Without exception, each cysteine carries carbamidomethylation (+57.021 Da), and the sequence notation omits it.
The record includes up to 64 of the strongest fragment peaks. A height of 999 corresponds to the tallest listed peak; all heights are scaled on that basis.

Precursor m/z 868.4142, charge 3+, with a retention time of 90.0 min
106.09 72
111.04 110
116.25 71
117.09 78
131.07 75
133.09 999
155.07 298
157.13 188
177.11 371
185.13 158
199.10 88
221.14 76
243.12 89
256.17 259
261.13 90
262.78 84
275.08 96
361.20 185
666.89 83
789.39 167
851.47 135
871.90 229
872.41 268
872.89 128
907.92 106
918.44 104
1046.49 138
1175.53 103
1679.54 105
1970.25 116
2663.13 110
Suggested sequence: ALALNCFAPINDQEGAEAK(+114.04)DWR
Estimated confidence: 0.90
Formula: C112H171N33O37S; Calculated mass: 2602.2234 Da; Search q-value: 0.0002; From protein: E3 ubiquitin-protein ligase UHRF1 (UHRF1, Q96T88); Organism: Homo sapiens; Observed mass: 2602.221 Da
Fragment annotation: 157.13 a2, 185.13 b2, 256.17 b3, 361.20 y2, 789.39 y5, 871.90 y14(2+), 872.41 y14(2+) iso1, 918.44 y6, 1046.49 y8, 1175.53 y9

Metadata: The sample was obtained from Homo sapiens. Conditions of this sample: strain: HCT116; material: cells; health: colon carcinoma; treatment: untreated; dose: 0 M; time: 0 min; extract: di-Gly peptide enrichment of TUBE-captured ubiquitylated proteins. Protease for the digest: trypsin. Instrument: Q Exactive.